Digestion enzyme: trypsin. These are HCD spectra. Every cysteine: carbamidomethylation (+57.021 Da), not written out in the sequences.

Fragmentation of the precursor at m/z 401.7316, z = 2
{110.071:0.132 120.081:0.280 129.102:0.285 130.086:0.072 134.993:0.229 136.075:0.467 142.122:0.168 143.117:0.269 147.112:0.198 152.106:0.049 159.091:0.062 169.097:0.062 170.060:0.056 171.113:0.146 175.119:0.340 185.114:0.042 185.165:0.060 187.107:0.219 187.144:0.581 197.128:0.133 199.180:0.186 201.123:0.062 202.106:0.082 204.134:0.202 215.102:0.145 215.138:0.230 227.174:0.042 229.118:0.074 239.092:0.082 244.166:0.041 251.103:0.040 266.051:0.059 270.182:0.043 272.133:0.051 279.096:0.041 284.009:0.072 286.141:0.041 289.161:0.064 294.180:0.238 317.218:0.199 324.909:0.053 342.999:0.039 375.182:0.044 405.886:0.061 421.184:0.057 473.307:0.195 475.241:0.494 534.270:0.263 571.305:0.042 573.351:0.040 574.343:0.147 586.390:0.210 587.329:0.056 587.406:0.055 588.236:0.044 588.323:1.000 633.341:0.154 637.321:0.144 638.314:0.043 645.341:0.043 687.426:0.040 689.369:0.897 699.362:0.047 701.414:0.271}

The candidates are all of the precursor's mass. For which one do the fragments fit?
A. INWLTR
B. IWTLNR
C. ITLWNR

Option C. Matched ions (b and y): 2 for A, 3 for B and 6 for C.

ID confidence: 98%
Explained peaks: 159.091 (imm(W)); 175.119 (y1); 187.144 (a2); 197.128 (b2-H2O); 215.138 (b2); 272.133 (y2-NH3); 289.161 (y2); 475.241 (y3); 588.323 (y4); 689.369 (y5)